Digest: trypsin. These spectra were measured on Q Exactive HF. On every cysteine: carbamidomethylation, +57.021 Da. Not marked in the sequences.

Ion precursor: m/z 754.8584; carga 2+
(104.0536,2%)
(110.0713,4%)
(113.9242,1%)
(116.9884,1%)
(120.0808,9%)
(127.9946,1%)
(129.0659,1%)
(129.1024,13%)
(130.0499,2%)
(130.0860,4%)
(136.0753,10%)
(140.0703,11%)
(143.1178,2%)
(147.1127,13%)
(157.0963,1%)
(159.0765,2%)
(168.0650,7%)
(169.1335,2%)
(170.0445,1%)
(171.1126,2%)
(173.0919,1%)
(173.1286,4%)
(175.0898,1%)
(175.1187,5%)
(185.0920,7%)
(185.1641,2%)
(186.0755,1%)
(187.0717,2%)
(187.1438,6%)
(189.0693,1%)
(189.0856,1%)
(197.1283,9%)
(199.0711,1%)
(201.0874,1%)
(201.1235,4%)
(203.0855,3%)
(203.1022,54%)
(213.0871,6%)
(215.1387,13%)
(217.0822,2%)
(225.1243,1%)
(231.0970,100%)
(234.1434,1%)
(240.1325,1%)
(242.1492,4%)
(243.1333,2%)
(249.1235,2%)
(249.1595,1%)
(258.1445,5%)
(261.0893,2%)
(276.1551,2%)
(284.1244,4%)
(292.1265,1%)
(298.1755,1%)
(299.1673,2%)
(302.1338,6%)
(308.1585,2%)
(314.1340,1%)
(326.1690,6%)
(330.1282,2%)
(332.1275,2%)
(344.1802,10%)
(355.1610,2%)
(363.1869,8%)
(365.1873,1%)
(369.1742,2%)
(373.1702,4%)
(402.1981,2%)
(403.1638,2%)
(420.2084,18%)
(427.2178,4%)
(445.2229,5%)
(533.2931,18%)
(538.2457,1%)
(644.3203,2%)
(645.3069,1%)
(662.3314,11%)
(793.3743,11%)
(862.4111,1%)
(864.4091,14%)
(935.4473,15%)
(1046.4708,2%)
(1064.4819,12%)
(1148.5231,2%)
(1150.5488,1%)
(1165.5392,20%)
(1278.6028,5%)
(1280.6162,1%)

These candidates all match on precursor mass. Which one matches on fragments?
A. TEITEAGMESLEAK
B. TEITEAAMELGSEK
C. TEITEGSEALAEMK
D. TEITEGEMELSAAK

The answer is B.

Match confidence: 0.99
Interpreted peaks: y1 +K (147.1127), y2 +E (276.1551), y3 +S (363.1869), y4 +G (420.2084), y5 +L (533.2931), y6 +E (662.3314), y7 +M (793.3743), y8 +A (864.4091), y9 +A (935.4473), y10 +E (1064.4819), y11 +T (1165.5392), b2 +TE (231.0970), b3 +I (344.1802), b4 +T (445.2229), b6 +EA (645.3069), y1-18 (129.1024), y1-17 (130.0860), y2-18 (258.1445), y4-18 (402.1981), y6-18 (644.3203), y10-18 (1046.4708), y11-17 (1148.5231), b2-18 (213.0871), b3-18 (326.1690), b4-18 (427.2178), a2 (203.1022), int(LG-28) (143.1178), int(LG) (171.1126), int(EA-28) (173.0919), int(AM-28) (175.0898), int(IT-28) (187.1438), int(SE-28) (189.0856), int(IT-18) (197.1283), int(SE-18) (199.0711), int(EA) (201.0874), int(AM) (203.0855), int(IT) (215.1387), int(SE) (217.0822), int(EI-18) (225.1243), int(EI) (243.1333), int(ME) (261.0893), int(TEA-18) (284.1244), int(TEA) (302.1338), int(AME) (332.1275), int(TEAA) (373.1702), int(EAAM) (403.1638), Imm-M (104.0536)